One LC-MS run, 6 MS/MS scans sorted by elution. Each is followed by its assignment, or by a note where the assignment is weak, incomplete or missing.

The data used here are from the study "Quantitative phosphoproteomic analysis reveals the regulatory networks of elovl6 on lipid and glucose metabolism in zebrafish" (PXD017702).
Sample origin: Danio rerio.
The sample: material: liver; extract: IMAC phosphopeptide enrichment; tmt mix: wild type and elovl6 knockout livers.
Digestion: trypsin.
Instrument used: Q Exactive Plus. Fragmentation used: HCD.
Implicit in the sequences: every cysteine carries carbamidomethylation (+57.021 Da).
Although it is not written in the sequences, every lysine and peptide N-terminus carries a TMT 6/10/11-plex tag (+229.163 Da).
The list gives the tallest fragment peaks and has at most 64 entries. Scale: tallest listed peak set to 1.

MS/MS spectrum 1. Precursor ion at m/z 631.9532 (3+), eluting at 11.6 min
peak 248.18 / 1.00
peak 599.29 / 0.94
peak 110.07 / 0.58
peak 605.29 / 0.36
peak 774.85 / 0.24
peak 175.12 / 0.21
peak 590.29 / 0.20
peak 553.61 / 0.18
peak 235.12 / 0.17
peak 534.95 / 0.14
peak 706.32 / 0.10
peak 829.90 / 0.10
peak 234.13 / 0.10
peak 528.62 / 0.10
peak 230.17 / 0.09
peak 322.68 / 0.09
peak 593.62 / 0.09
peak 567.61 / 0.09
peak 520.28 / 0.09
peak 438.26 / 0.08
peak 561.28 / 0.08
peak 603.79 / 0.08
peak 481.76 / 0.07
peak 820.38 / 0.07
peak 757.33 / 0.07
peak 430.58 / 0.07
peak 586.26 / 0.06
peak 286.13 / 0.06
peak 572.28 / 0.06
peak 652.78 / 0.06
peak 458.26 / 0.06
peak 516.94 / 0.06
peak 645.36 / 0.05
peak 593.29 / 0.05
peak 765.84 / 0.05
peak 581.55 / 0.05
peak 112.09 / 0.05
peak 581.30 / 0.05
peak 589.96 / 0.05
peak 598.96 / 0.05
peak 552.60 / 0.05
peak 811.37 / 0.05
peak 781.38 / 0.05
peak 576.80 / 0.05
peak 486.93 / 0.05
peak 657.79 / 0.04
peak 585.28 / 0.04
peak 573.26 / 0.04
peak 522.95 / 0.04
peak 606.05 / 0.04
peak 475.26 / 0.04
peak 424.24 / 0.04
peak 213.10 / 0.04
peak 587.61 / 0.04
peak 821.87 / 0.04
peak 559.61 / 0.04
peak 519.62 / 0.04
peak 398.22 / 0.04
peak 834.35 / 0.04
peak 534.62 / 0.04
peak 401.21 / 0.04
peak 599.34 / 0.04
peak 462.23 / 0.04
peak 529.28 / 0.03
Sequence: HPSWRS(ph)EDQGTER
Probability: 0.65
Could also be: HPS(ph)WRSEDQGTER 0.25
Observed mass: 1892.838 Da
Explained peaks, taking the likeliest candidate:
peak 248.18 / 1.00 = ?
peak 599.29 / 0.94 = precursor-H3PO4³⁺
peak 110.07 / 0.58 = immonium H
peak 605.29 / 0.36 = ?
peak 774.85 / 0.24 = ?
peak 175.12 / 0.21 = y1
peak 590.29 / 0.20 = y5
peak 553.61 / 0.18 = ?
peak 235.12 / 0.17 = ?
peak 534.95 / 0.14 = ?
peak 706.32 / 0.10 = ?
peak 829.90 / 0.10 = ?
peak 234.13 / 0.10 = ?
peak 528.62 / 0.10 = ?
peak 230.17 / 0.09 = tag ion
peak 322.68 / 0.09 = ?
peak 593.62 / 0.09 = ?
peak 567.61 / 0.09 = ?
peak 520.28 / 0.09 = ?
peak 438.26 / 0.08 = ?
peak 561.28 / 0.08 = ?
peak 603.79 / 0.08 = b8-H3PO4²⁺
peak 481.76 / 0.07 = b6-H3PO4²⁺
peak 820.38 / 0.07 = ?
peak 757.33 / 0.07 = ?
peak 430.58 / 0.07 = ?
peak 586.26 / 0.06 = b7-H2O²⁺
peak 286.13 / 0.06 = ?
peak 572.28 / 0.06 = y5-H2O
peak 652.78 / 0.06 = b8²⁺
peak 458.26 / 0.06 = ?
peak 516.94 / 0.06 = ?
peak 645.36 / 0.05 = ?
peak 593.29 / 0.05 = ?
peak 765.84 / 0.05 = ?
peak 581.55 / 0.05 = ?
peak 112.09 / 0.05 = immonium R-NH3
peak 581.30 / 0.05 = ?
peak 589.96 / 0.05 = ?
peak 598.96 / 0.05 = ?
peak 552.60 / 0.05 = ?
peak 811.37 / 0.05 = b12-H3PO4²⁺
peak 781.38 / 0.05 = ?
peak 576.80 / 0.05 = ?
peak 486.93 / 0.05 = ?
peak 657.79 / 0.04 = ?
peak 585.28 / 0.04 = ?
peak 573.26 / 0.04 = y5-NH3
peak 522.95 / 0.04 = ?
peak 606.05 / 0.04 = ?
peak 475.26 / 0.04 = ?
peak 424.24 / 0.04 = ?
peak 213.10 / 0.04 = ?
peak 587.61 / 0.04 = ?
peak 821.87 / 0.04 = ?
peak 559.61 / 0.04 = ?
peak 519.62 / 0.04 = ?
peak 398.22 / 0.04 = ?
peak 834.35 / 0.04 = y7
peak 534.62 / 0.04 = ?
peak 401.21 / 0.04 = ?
peak 599.34 / 0.04 = ?
peak 462.23 / 0.04 = y4
peak 529.28 / 0.03 = ?

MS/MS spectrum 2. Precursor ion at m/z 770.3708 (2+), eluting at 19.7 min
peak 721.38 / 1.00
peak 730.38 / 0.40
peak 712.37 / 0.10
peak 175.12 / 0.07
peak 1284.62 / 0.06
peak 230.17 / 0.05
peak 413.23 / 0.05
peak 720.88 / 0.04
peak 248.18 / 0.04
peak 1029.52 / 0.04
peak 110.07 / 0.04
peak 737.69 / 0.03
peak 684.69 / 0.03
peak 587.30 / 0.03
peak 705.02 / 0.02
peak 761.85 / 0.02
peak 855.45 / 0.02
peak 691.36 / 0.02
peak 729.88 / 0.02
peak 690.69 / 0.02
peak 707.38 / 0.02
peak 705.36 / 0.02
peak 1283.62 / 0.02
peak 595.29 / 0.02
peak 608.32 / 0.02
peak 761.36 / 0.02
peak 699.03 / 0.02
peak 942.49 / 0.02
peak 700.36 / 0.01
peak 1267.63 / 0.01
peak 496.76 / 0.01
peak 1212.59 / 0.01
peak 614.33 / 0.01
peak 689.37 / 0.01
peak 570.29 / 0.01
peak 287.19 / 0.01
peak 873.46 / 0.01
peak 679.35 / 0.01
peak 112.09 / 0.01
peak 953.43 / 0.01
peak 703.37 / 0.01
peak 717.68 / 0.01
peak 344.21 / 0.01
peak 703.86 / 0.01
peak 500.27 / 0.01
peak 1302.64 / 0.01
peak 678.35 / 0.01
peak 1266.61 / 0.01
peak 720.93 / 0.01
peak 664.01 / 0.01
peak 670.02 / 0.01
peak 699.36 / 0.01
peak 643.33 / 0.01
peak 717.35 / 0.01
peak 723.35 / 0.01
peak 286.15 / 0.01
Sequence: GGS(ph)SGGLQHFQR
Probability: 0.98
Formula: C59[13C]4H100N20[15N]O22P; Error: +5.0 ppm; Explained intensity: 56%; Observed mass: 1538.727 Da
Explained peaks:
peak 721.38 / 1.00 = precursor-H3PO4²⁺
peak 730.38 / 0.40 = ?
peak 712.37 / 0.10 = ?
peak 175.12 / 0.07 = y1
peak 1284.62 / 0.06 = ?
peak 230.17 / 0.05 = tag ion
peak 413.23 / 0.05 = b3-H3PO4
peak 720.88 / 0.04 = ?
peak 248.18 / 0.04 = ?
peak 1029.52 / 0.04 = y9
peak 110.07 / 0.04 = immonium H
peak 737.69 / 0.03 = ?
peak 684.69 / 0.03 = ?
peak 587.30 / 0.03 = y4
peak 705.02 / 0.02 = ?
peak 761.85 / 0.02 = precursor-NH3²⁺
peak 855.45 / 0.02 = b8-H3PO4
peak 691.36 / 0.02 = ?
peak 729.88 / 0.02 = ?
peak 690.69 / 0.02 = ?
peak 707.38 / 0.02 = ?
peak 705.36 / 0.02 = ?
peak 1283.62 / 0.02 = ?
peak 595.29 / 0.02 = ?
peak 608.32 / 0.02 = ?
peak 761.36 / 0.02 = precursor-H2O²⁺
peak 699.03 / 0.02 = ?
peak 942.49 / 0.02 = y8
peak 700.36 / 0.01 = ?
peak 1267.63 / 0.01 = b11-H3PO4
peak 496.76 / 0.01 = b9-H3PO4²⁺
peak 1212.59 / 0.01 = ?
peak 614.33 / 0.01 = ?
peak 689.37 / 0.01 = ?
peak 570.29 / 0.01 = ?
peak 287.19 / 0.01 = b1
peak 873.46 / 0.01 = ?
peak 679.35 / 0.01 = ?
peak 112.09 / 0.01 = immonium R-NH3
peak 953.43 / 0.01 = b8
peak 703.37 / 0.01 = ?
peak 717.68 / 0.01 = ?
peak 344.21 / 0.01 = b2
peak 703.86 / 0.01 = ?
peak 500.27 / 0.01 = b4-H3PO4
peak 1302.64 / 0.01 = ?
peak 678.35 / 0.01 = ?
peak 1266.61 / 0.01 = ?
peak 720.93 / 0.01 = ?
peak 664.01 / 0.01 = ?
peak 670.02 / 0.01 = ?
peak 699.36 / 0.01 = ?
peak 643.33 / 0.01 = ?
peak 717.35 / 0.01 = ?
peak 723.35 / 0.01 = ?
peak 286.15 / 0.01 = y2-NH3

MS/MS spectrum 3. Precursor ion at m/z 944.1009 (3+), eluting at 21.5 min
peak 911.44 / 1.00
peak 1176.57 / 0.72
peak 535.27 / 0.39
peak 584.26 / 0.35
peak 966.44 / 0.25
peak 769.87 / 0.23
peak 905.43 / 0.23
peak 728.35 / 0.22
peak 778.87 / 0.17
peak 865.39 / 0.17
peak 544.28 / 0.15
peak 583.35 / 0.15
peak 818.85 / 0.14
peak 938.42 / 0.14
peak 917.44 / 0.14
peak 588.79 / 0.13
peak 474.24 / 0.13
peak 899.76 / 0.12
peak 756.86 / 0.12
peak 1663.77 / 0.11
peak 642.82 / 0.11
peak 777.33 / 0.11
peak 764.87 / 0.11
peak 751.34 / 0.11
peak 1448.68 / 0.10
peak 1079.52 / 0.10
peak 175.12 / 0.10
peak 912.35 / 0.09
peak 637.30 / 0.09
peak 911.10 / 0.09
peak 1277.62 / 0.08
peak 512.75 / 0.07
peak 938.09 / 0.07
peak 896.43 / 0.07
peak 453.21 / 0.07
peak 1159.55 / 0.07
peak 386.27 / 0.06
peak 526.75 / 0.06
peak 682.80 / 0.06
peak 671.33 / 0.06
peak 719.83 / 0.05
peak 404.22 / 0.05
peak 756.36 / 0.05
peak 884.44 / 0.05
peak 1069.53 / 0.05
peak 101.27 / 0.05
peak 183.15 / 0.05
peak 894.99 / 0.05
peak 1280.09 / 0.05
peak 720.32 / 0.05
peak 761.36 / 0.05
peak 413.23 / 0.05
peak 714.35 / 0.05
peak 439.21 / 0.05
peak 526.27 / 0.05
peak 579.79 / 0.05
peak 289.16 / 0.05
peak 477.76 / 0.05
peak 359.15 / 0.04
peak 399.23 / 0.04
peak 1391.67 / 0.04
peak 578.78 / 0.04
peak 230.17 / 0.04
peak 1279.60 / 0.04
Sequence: RQS(ph)SHFDSQGNTPLTNNYGQNR
Probability: 0.80
Could also be: RQSS(ph)HFDSQGNTPLTNNYGQNR 0.15
Observed mass: 2829.281 Da
Explained peaks, taking the likeliest candidate:
peak 911.44 / 1.00 = precursor-H3PO4³⁺
peak 1176.57 / 0.72 = y10
peak 535.27 / 0.39 = b7-H3PO4²⁺
peak 584.26 / 0.35 = b7²⁺
peak 966.44 / 0.25 = y8
peak 769.87 / 0.23 = ?
peak 905.43 / 0.23 = ?
peak 728.35 / 0.22 = b11-H3PO4²⁺
peak 778.87 / 0.17 = b12-H3PO4²⁺
peak 865.39 / 0.17 = y7
peak 544.28 / 0.15 = ?
peak 583.35 / 0.15 = b3-H3PO4
peak 818.85 / 0.14 = b12-H2O²⁺
peak 938.42 / 0.14 = precursor-NH3³⁺
peak 917.44 / 0.14 = ?
peak 588.79 / 0.13 = y10²⁺
peak 474.24 / 0.13 = y4
peak 899.76 / 0.12 = ?
peak 756.86 / 0.12 = ?
peak 1663.77 / 0.11 = y15
peak 642.82 / 0.11 = b9-H3PO4²⁺
peak 777.33 / 0.11 = b11²⁺
peak 764.87 / 0.11 = ?
peak 751.34 / 0.11 = y6
peak 1448.68 / 0.10 = y13
peak 1079.52 / 0.10 = y9
peak 175.12 / 0.10 = y1
peak 912.35 / 0.09 = ?
peak 637.30 / 0.09 = y5
peak 911.10 / 0.09 = ?
peak 1277.62 / 0.08 = y11
peak 512.75 / 0.07 = ?
peak 938.09 / 0.07 = precursor-H2O³⁺
peak 896.43 / 0.07 = ?
peak 453.21 / 0.07 = b5²⁺
peak 1159.55 / 0.07 = y10-NH3
peak 386.27 / 0.06 = b1
peak 526.75 / 0.06 = b6²⁺
peak 682.80 / 0.06 = b9-H2O²⁺
peak 671.33 / 0.06 = b10-H3PO4²⁺
peak 719.83 / 0.05 = ?
peak 404.22 / 0.05 = b5-H3PO4²⁺
peak 756.36 / 0.05 = ?
peak 884.44 / 0.05 = ?
peak 1069.53 / 0.05 = b7-H3PO4
peak 101.27 / 0.05 = ?
peak 183.15 / 0.05 = ?
peak 894.99 / 0.05 = ?
peak 1280.09 / 0.05 = ?
peak 720.32 / 0.05 = ?
peak 761.36 / 0.05 = ?
peak 413.23 / 0.05 = ?
peak 714.35 / 0.05 = ?
peak 439.21 / 0.05 = ?
peak 526.27 / 0.05 = ?
peak 579.79 / 0.05 = y10-H2O²⁺
peak 289.16 / 0.05 = y2
peak 477.76 / 0.05 = b6-H3PO4²⁺
peak 359.15 / 0.04 = ?
peak 399.23 / 0.04 = ?
peak 1391.67 / 0.04 = y12
peak 578.78 / 0.04 = b8-H3PO4²⁺
peak 230.17 / 0.04 = tag ion
peak 1279.60 / 0.04 = b21-H3PO4²⁺

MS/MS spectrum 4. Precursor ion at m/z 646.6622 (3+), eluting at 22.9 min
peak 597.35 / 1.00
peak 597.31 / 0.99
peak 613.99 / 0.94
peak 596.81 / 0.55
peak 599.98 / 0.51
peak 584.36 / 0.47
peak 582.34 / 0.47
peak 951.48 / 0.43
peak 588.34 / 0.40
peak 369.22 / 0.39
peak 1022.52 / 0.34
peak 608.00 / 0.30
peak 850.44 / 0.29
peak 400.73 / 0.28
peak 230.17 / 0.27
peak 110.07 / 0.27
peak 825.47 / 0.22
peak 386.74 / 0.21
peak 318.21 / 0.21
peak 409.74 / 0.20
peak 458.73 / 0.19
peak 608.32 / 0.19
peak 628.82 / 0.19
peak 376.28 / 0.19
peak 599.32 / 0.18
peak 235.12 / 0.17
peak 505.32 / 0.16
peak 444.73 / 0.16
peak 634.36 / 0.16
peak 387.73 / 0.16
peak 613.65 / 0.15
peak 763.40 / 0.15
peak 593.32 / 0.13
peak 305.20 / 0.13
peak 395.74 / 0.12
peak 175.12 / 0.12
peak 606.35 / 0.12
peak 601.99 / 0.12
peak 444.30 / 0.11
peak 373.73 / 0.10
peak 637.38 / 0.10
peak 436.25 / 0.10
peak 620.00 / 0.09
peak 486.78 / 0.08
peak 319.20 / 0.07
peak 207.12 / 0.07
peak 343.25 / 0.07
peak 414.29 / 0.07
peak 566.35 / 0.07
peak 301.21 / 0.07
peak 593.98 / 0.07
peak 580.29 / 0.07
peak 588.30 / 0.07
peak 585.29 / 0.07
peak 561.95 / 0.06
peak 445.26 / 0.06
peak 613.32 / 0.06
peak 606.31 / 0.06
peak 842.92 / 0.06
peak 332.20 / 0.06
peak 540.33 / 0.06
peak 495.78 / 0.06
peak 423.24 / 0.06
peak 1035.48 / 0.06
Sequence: ALTS(ph)PHATSEEEK
Probability: 0.85
Could also be: ALT(ph)SPHATSEEEK 0.10
Formula: C74[13C]8H135N18[15N]2O31P; Error: +5.1 ppm; Explained intensity: 27%; Observed mass: 1936.965 Da
Explained peaks, taking the likeliest candidate:
peak 597.35 / 1.00 = ?
peak 597.31 / 0.99 = ?
peak 613.99 / 0.94 = ?
peak 596.81 / 0.55 = ?
peak 599.98 / 0.51 = ?
peak 584.36 / 0.47 = b4-H3PO4
peak 582.34 / 0.47 = ?
peak 951.48 / 0.43 = y6
peak 588.34 / 0.40 = ?
peak 369.22 / 0.39 = ?
peak 1022.52 / 0.34 = y7
peak 608.00 / 0.30 = ?
peak 850.44 / 0.29 = y5
peak 400.73 / 0.28 = ?
peak 230.17 / 0.27 = tag ion
peak 110.07 / 0.27 = immonium H
peak 825.47 / 0.22 = ?
peak 386.74 / 0.21 = ?
peak 318.21 / 0.21 = ?
peak 409.74 / 0.20 = b6-H3PO4²⁺
peak 458.73 / 0.19 = b6²⁺
peak 608.32 / 0.19 = ?
peak 628.82 / 0.19 = y9²⁺
peak 376.28 / 0.19 = y1
peak 599.32 / 0.18 = ?
peak 235.12 / 0.17 = ?
peak 505.32 / 0.16 = y2
peak 444.73 / 0.16 = ?
peak 634.36 / 0.16 = y3
peak 387.73 / 0.16 = ?
peak 613.65 / 0.15 = ?
peak 763.40 / 0.15 = y4
peak 593.32 / 0.13 = ?
peak 305.20 / 0.13 = ?
peak 395.74 / 0.12 = ?
peak 175.12 / 0.12 = ?
peak 606.35 / 0.12 = ?
peak 601.99 / 0.12 = ?
peak 444.30 / 0.11 = ?
peak 373.73 / 0.10 = ?
peak 637.38 / 0.10 = ?
peak 436.25 / 0.10 = ?
peak 620.00 / 0.09 = ?
peak 486.78 / 0.08 = ?
peak 319.20 / 0.07 = ?
peak 207.12 / 0.07 = ?
peak 343.25 / 0.07 = ?
peak 414.29 / 0.07 = b2
peak 566.35 / 0.07 = ?
peak 301.21 / 0.07 = b1
peak 593.98 / 0.07 = ?
peak 580.29 / 0.07 = y8²⁺
peak 588.30 / 0.07 = ?
peak 585.29 / 0.07 = ?
peak 561.95 / 0.06 = ?
peak 445.26 / 0.06 = b7-H3PO4²⁺
peak 613.32 / 0.06 = ?
peak 606.31 / 0.06 = ?
peak 842.92 / 0.06 = ?
peak 332.20 / 0.06 = ?
peak 540.33 / 0.06 = ?
peak 495.78 / 0.06 = b8-H3PO4²⁺
peak 423.24 / 0.06 = ?
peak 1035.48 / 0.06 = ?

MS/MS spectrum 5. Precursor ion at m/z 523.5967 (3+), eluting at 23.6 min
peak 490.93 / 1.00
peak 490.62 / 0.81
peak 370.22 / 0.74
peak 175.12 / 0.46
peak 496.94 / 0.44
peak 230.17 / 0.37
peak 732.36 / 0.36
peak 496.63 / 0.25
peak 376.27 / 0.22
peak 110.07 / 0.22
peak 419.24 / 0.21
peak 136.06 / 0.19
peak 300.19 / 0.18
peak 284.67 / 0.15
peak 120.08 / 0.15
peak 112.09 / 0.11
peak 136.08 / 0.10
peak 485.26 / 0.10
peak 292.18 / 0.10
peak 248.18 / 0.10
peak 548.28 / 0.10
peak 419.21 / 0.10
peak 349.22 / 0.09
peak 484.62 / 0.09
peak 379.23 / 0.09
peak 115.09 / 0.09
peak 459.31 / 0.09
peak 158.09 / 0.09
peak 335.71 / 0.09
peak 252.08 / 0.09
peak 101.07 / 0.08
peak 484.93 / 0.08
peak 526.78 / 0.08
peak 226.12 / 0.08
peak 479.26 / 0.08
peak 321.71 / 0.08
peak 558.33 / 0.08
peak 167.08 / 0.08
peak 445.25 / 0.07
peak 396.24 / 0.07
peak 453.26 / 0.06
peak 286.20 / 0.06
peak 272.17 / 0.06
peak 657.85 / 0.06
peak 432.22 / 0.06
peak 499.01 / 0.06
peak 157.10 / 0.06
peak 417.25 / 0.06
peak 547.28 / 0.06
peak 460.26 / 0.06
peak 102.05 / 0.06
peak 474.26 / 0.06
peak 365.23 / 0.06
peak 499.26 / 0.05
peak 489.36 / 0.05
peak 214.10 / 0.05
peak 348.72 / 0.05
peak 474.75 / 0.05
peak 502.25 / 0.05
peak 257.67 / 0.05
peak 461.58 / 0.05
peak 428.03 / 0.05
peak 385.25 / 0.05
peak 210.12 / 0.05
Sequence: VNRAS(ph)PSEPFR
Probability: 0.95
Formula: C62[13C]4H107N19[15N]O22P; Error: -1.8 ppm; Explained intensity: 45%; Observed mass: 1567.768 Da
Explained peaks:
peak 490.93 / 1.00 = precursor-H3PO4³⁺
peak 490.62 / 0.81 = ?
peak 370.22 / 0.74 = b5-H3PO4²⁺
peak 175.12 / 0.46 = y1
peak 496.94 / 0.44 = ?
peak 230.17 / 0.37 = tag ion
peak 732.36 / 0.36 = y6
peak 496.63 / 0.25 = ?
peak 376.27 / 0.22 = ?
peak 110.07 / 0.22 = ?
peak 419.24 / 0.21 = y3
peak 136.06 / 0.19 = ?
peak 300.19 / 0.18 = b3²⁺
peak 284.67 / 0.15 = ?
peak 120.08 / 0.15 = immonium F
peak 112.09 / 0.11 = immonium R-NH3
peak 136.08 / 0.10 = ?
peak 485.26 / 0.10 = ?
peak 292.18 / 0.10 = ?
peak 248.18 / 0.10 = ?
peak 548.28 / 0.10 = y4
peak 419.21 / 0.10 = b5²⁺
peak 349.22 / 0.09 = ?
peak 484.62 / 0.09 = ?
peak 379.23 / 0.09 = ?
peak 115.09 / 0.09 = ?
peak 459.31 / 0.09 = ?
peak 158.09 / 0.09 = y1-NH3
peak 335.71 / 0.09 = b4²⁺
peak 252.08 / 0.09 = ?
peak 101.07 / 0.08 = ?
peak 484.93 / 0.08 = ?
peak 526.78 / 0.08 = b8-H3PO4²⁺
peak 226.12 / 0.08 = ?
peak 479.26 / 0.08 = ?
peak 321.71 / 0.08 = ?
peak 558.33 / 0.08 = ?
peak 167.08 / 0.08 = ?
peak 445.25 / 0.07 = ?
peak 396.24 / 0.07 = ?
peak 453.26 / 0.06 = ?
peak 286.20 / 0.06 = ?
peak 272.17 / 0.06 = ?
peak 657.85 / 0.06 = ?
peak 432.22 / 0.06 = ?
peak 499.01 / 0.06 = ?
peak 157.10 / 0.06 = ?
peak 417.25 / 0.06 = ?
peak 547.28 / 0.06 = ?
peak 460.26 / 0.06 = ?
peak 102.05 / 0.06 = immonium E
peak 474.26 / 0.06 = ?
peak 365.23 / 0.06 = ?
peak 499.26 / 0.05 = ?
peak 489.36 / 0.05 = ?
peak 214.10 / 0.05 = ?
peak 348.72 / 0.05 = ?
peak 474.75 / 0.05 = ?
peak 502.25 / 0.05 = b7-H2O²⁺
peak 257.67 / 0.05 = ?
peak 461.58 / 0.05 = ?
peak 428.03 / 0.05 = ?
peak 385.25 / 0.05 = ?
peak 210.12 / 0.05 = y3²⁺

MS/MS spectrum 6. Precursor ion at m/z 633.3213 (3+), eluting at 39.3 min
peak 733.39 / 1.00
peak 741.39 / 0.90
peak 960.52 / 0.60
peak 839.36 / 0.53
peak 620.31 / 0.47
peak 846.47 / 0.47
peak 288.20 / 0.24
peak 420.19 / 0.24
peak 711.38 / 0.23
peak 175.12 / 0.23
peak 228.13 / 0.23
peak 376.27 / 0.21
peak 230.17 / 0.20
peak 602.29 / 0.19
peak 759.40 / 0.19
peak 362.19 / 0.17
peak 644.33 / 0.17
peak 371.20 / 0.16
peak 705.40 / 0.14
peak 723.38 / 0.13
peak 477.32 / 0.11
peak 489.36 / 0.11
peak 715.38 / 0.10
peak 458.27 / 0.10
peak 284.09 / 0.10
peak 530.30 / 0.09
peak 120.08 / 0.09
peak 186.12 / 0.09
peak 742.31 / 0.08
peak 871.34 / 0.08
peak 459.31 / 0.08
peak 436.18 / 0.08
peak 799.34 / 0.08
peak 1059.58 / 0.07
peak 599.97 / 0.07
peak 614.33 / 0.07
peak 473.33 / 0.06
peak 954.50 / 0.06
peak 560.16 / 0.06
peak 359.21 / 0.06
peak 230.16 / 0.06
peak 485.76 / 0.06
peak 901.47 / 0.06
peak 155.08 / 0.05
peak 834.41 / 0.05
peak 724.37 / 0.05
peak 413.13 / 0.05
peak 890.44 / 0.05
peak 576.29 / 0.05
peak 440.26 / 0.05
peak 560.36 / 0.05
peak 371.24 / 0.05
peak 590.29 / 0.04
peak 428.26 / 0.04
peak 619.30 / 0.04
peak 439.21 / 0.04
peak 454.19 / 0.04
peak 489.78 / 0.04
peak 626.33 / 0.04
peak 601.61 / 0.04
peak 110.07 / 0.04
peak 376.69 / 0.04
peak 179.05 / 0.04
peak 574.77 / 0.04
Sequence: ESSSILNVPGES(ph)TLR
Probability: 0.85
Could also be: ESSSILNVPGEST(ph)LR 0.10
Formula: C74[13C]4H134N20[15N]O31P; Error: +1.3 ppm; Explained intensity: 68%; Observed mass: 1896.942 Da
Explained peaks, taking the likeliest candidate:
peak 733.39 / 1.00 = b5
peak 741.39 / 0.90 = y7-H3PO4
peak 960.52 / 0.60 = b7
peak 839.36 / 0.53 = y7
peak 620.31 / 0.47 = b4
peak 846.47 / 0.47 = b6
peak 288.20 / 0.24 = y2
peak 420.19 / 0.24 = y7²⁺
peak 711.38 / 0.23 = ?
peak 175.12 / 0.23 = y1
peak 228.13 / 0.23 = internal LN
peak 376.27 / 0.21 = ?
peak 230.17 / 0.20 = tag ion
peak 602.29 / 0.19 = b4-H2O
peak 759.40 / 0.19 = ?
peak 362.19 / 0.17 = ?
peak 644.33 / 0.17 = y6-H3PO4
peak 371.20 / 0.16 = y7-H3PO4²⁺
peak 705.40 / 0.14 = a5
peak 723.38 / 0.13 = ?
peak 477.32 / 0.11 = ?
peak 489.36 / 0.11 = ?
peak 715.38 / 0.10 = b5-H2O
peak 458.27 / 0.10 = y4-H3PO4
peak 284.09 / 0.10 = ?
peak 530.30 / 0.09 = ?
peak 120.08 / 0.09 = ?
peak 186.12 / 0.09 = y3-H2O²⁺
peak 742.31 / 0.08 = y6
peak 871.34 / 0.08 = ?
peak 459.31 / 0.08 = ?
peak 436.18 / 0.08 = ?
peak 799.34 / 0.08 = ?
peak 1059.58 / 0.07 = b8
peak 599.97 / 0.07 = ?
peak 614.33 / 0.07 = ?
peak 473.33 / 0.06 = ?
peak 954.50 / 0.06 = y9-H3PO4
peak 560.16 / 0.06 = ?
peak 359.21 / 0.06 = b1
peak 230.16 / 0.06 = ?
peak 485.76 / 0.06 = ?
peak 901.47 / 0.06 = ?
peak 155.08 / 0.05 = internal PG
peak 834.41 / 0.05 = ?
peak 724.37 / 0.05 = ?
peak 413.13 / 0.05 = ?
peak 890.44 / 0.05 = ?
peak 576.29 / 0.05 = ?
peak 440.26 / 0.05 = ?
peak 560.36 / 0.05 = ?
peak 371.24 / 0.05 = y3-H2O
peak 590.29 / 0.04 = ?
peak 428.26 / 0.04 = ?
peak 619.30 / 0.04 = ?
peak 439.21 / 0.04 = ?
peak 454.19 / 0.04 = ?
peak 489.78 / 0.04 = ?
peak 626.33 / 0.04 = ?
peak 601.61 / 0.04 = ?
peak 110.07 / 0.04 = ?
peak 376.69 / 0.04 = ?
peak 179.05 / 0.04 = ?
peak 574.77 / 0.04 = y10-NH3²⁺